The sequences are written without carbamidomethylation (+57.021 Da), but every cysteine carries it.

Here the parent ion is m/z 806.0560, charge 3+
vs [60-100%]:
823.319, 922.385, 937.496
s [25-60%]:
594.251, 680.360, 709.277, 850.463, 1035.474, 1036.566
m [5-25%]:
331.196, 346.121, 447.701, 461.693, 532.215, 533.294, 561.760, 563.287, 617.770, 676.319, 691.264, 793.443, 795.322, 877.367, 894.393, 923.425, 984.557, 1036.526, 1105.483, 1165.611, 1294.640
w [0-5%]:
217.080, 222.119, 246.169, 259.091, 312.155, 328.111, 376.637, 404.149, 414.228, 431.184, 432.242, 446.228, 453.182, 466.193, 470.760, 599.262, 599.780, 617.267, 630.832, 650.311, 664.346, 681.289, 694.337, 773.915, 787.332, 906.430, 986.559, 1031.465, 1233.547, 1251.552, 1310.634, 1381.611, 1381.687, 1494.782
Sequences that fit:
1. SDDIYDNVIGTEFERMIKDR, probability 55%
Neutral mass: 2415.146 Da
Assignments: 431.184 is b4, 594.251 is b5, 691.264 is b6-H2O, 709.277 is b6, 795.322 is a7, 823.319 is b7, 894.393 is a8, 922.385 is b8, 1035.474 is b9, 1381.687 is y11, 1494.782 is y12

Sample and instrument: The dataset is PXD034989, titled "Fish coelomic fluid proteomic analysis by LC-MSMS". Digestion protease: trypsin. These spectra were measured on timsTOF Pro.